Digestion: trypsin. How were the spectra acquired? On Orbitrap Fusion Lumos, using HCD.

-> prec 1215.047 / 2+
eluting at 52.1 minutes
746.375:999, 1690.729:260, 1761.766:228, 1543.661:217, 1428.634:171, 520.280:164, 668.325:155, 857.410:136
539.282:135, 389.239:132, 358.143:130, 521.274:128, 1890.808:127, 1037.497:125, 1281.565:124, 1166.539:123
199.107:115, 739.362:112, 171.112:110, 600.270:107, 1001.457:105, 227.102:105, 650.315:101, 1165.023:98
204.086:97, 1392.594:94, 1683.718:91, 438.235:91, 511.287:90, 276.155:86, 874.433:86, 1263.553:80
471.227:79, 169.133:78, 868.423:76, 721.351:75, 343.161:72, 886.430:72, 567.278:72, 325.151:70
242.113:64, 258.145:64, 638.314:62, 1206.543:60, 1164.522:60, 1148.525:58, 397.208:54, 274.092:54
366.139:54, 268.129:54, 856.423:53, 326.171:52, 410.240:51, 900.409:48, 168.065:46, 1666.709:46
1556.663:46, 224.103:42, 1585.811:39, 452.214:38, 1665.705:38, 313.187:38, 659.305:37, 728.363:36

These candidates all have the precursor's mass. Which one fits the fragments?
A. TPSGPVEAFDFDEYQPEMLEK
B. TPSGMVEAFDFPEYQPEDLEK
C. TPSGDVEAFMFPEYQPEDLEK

The answer is A, TPSGPVEAFDFDEYQPEMLEK. Count the b and y ions that match: 25 for A, 5 for B and 5 for C.

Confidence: very strong
Peaks accounted for: 276.155 y2; 389.239 y3; 520.280 y4; 746.375 y6; 874.433 y7; 1037.497 y8; 1166.539 y9; 1281.565 y10; 1428.634 y11; 1543.661 y12; 1690.729 y13; 1761.766 y14; 1890.808 y15; 1164.522 y20^2; 199.107 b2; 343.161 b4; 539.282 b6; 668.325 b7; 739.362 b8; 886.430 b9; 1001.457 b10; 1148.525 b11; 1263.553 b12; 1392.594 b13; 1683.718 b15; 728.363 y6-H2O; 856.423 y7-H2O; 857.410 y7-NH3; 268.129 b3-H2O; 325.151 b4-H2O; 521.274 b6-H2O; 650.315 b7-H2O; 721.351 b8-H2O; 868.423 b9-H2O; 1665.705 b15-H2O; 171.112 a2; 258.145 a3; 511.287 a6; 224.103 internal-PSG-H2O; 227.102 internal-PE; 242.113 internal-PSG; 326.171 internal-PVE; 358.143 internal-PEM; 397.208 internal-PVEA; 438.235 internal-PSGPV; 471.227 internal-PEML; 567.278 internal-PSGPVE; 600.270 internal-PEMLE; 659.305 internal-PVEAFD; 1165.023 y20^2+i; 1666.709 b15-H2O+i